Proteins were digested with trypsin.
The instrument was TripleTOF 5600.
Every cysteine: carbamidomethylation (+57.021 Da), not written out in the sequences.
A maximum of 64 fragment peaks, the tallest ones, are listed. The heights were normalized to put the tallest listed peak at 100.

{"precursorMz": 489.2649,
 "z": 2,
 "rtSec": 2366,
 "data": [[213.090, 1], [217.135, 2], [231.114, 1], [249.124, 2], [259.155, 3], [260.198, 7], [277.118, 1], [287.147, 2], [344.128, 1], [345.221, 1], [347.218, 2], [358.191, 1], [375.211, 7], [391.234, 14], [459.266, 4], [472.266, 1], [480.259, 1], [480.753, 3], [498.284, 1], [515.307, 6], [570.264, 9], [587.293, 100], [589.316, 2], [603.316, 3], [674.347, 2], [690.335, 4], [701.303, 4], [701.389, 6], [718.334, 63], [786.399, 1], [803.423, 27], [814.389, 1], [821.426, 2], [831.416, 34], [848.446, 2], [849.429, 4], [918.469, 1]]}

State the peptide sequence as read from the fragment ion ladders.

At charge 2+, a precursor m/z of 489.2649 gives a neutral mass of 976.515 Da.

Take water plus a proton (19.018) as the start and read the y series from the C-terminus:
y2 260.198: +241.180 = possibly K + L/I (order not shown)
y3 391.234: +131.036 = M
y5 603.316: +212.082 = possibly D + P (order not shown)
y6 674.347: +71.031 = A
y7 821.426: +147.079 = F
The gap from the last y ion to the whole peptide (MH+) is 156.10, which corresponds to R

b series, reading in from the N-terminus, initial value a proton (1.007):
b(n) 375.211: +374.204 = a gap, not read here
b(n) 472.266: +97.055 = P
b(n) 587.293: +115.027 = D
b(n) 718.334: +131.041 = M
b(n) 831.416: +113.082 = L/I
Whole peptide (MH+, less water) minus the last b ion: 128.10 = K

So the match is RFAPDMLK, and its mass works out to 976.516 Da. These steps cannot tell L from I.

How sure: 99%
Interpreted peaks: 260.20: y2, 287.15: b2-NH3, 344.13: int(PDM), 347.22: a3, 358.19: b3-NH3, 375.21: b3, 391.23: y3, 472.27: b4, 480.26: precursor-H2O++, 480.75: precursor-NH3++, 570.26: b5-NH3, 587.29: b5, 603.32: y5, 674.35: y6, 690.34: a6, 701.30: b6-NH3, 718.33: b6, 803.42: y7-H2O, 814.39: b7-NH3, 821.43: y7, 831.42: b7